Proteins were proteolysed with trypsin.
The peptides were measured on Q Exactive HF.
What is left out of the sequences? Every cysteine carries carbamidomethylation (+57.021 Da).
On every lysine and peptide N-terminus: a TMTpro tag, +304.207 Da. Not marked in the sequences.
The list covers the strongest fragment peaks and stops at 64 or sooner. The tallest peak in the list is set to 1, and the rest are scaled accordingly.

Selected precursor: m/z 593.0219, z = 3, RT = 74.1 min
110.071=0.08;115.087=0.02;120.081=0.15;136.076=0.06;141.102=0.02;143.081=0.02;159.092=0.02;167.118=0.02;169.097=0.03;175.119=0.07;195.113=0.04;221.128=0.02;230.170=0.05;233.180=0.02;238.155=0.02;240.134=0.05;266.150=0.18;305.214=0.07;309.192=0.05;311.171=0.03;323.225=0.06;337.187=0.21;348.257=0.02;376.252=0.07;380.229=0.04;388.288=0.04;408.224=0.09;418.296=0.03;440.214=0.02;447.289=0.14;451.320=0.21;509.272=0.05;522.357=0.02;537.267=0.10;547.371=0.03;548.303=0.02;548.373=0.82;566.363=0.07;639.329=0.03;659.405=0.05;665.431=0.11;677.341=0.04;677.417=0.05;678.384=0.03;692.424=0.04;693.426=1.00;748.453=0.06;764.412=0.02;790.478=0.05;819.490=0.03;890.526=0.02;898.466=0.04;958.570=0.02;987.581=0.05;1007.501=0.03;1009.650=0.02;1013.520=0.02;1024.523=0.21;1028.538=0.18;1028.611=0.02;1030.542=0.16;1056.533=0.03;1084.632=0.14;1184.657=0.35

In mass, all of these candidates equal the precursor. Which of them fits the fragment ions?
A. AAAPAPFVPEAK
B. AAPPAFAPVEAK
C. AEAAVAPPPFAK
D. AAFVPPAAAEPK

D, AAFVPPAAAEPK.

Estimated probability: 99%
Identified fragments: 115.087 is internal-AA-CO, 120.081 is Imm-F, 141.102 is internal-PA-CO, 143.081 is internal-AA, 167.118 is internal-PP-CO, 169.097 is internal-PA, 195.113 is internal-PP, 240.134 is internal-PAA, 266.150 is internal-PPA, 305.214 is whole tag, 311.171 is internal-PAAA, 337.187 is internal-PPAA, 348.257 is a1, 376.252 is b1, 408.224 is internal-PPAAA, 440.214 is internal-PAAAE, 447.289 is b2, 451.320 is y1, 537.267 is internal-PPAAAE, 548.373 is y2, 566.363 is a3, 659.405 is y3-H2O, 665.431 is a4, 677.417 is y3, 693.426 is b4, 748.453 is y4, 790.478 is b5, 819.490 is y5, 890.526 is y6, 958.570 is b7, 987.581 is y7, 1084.632 is y8